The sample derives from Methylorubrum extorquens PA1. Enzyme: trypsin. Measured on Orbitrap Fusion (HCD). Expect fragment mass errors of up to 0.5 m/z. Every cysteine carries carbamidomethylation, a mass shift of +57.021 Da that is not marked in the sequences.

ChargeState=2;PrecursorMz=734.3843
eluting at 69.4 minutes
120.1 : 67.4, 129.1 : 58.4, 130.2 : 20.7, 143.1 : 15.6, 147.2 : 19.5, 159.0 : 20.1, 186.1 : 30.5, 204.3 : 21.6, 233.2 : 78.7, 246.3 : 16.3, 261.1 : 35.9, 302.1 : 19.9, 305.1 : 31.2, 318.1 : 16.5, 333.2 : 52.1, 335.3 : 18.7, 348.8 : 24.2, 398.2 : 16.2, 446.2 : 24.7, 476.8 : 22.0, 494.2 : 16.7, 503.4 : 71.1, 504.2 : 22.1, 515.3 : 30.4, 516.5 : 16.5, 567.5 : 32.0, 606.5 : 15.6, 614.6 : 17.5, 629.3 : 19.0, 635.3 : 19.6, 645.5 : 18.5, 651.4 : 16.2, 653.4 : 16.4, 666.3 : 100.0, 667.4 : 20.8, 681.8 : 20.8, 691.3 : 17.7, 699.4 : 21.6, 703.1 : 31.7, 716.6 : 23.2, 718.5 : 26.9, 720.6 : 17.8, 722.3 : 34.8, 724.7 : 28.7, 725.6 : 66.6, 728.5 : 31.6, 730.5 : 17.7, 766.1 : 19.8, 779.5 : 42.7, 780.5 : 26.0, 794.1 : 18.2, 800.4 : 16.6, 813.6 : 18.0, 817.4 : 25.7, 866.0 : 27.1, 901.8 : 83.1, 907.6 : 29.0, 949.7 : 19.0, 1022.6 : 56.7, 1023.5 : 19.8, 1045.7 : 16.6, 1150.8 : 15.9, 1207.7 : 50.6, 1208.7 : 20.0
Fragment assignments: [(246.3, "y(2) +AR"), (333.2, "y(3) +S"), (503.4, "y(5) +GL"), (666.3, "y(6) +Y"), (779.5, "y(7) +L"), (907.6, "y(8) +Q"), (1022.6, "y(9) +D"), (1207.7, "y(11) +GQ"), (261.1, "b(2) +FL"), (233.2, "a(2)"), (446.2, "y(4) or b(4)"), (725.6, "parent-H2O++"), (504.2, "y(5) isotope"), (667.4, "y(6) isotope"), (780.5, "y(7) isotope"), (1023.5, "y(9) isotope"), (1208.7, "y(11) isotope")]
Proposed sequence: FLGQDQLYGLSAR - confident, 99%
Modified residues: none
Chemical formula: C66H102N18O20
Precursor mass error: +1.5 ppm
Share of listed intensity explained: 39%
Neutral mass: 1466.754 Da
Order not shown by the fragments: F1-L2, G3-Q4, G9-L10, A12-R13